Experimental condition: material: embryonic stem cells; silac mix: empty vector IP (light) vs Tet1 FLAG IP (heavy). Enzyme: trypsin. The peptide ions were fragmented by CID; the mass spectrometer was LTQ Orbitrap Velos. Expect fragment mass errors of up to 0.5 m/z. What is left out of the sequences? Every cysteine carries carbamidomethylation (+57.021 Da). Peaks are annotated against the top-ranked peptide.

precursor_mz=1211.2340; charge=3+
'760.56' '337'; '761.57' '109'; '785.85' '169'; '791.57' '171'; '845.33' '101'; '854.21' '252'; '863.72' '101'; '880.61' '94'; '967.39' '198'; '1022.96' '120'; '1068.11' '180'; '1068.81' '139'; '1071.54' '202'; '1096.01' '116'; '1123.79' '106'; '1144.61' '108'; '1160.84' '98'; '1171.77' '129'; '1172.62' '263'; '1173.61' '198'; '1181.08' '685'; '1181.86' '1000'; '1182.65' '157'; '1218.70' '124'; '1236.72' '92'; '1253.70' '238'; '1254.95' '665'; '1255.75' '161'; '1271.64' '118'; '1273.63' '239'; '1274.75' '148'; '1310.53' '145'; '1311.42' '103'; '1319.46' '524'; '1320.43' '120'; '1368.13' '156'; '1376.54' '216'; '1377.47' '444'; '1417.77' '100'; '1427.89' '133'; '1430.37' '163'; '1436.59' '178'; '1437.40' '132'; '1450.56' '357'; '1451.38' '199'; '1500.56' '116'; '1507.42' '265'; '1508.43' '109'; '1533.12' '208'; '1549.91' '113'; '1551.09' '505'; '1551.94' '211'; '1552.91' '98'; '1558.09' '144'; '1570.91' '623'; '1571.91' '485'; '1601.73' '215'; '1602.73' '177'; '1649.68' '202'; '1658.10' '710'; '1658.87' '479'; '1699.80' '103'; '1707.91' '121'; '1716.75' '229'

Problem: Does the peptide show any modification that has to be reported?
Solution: Yes, it is modified: a heavy SILAC label on K18 and a heavy SILAC label on K32.

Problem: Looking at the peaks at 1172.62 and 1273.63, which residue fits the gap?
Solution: Observed 101.01, residue mass 101.05, matched to threonine (T).

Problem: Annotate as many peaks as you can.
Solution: y6 at 760.56, y9 +SSH at 1071.54, y10 +T at 1172.62, y11 +T at 1273.63, y14 +PTV at 1570.91, y15++ +K(+8.01) at 854.21, y21++ at 1181.08, y22++ +F at 1254.95, y23++ +E at 1319.46, y25++ +FD at 1450.56, y26++ +N at 1507.42, y27++ +S at 1551.09, b11 at 1271.64, b15 at 1699.80, b28++ at 1549.91, b30++ +TD at 1658.10, b26-H2O++ at 1427.89, y19++ or y28+++ at 1068.11, y6 13C at 761.57, y10 13C at 1173.61, y11 13C at 1274.75, y14 13C at 1571.91

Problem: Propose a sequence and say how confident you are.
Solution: SIDDTSNFDEFPESDILK(+8.01)PTVTTSSHPETDYK(+8.01) - very high, 99%

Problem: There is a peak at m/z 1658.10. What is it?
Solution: m/z 1658.10 is due to b30++, that is, the first 30 residues (SIDDTSNFDEFPESDILKPTVTTSSHPETD), charge 2+.

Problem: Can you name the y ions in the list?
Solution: y6, y9, y10, y11, y14, y15, y21, y22, y23, y25, y26 and y27.

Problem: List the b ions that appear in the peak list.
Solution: b11, b15, b28 and b30.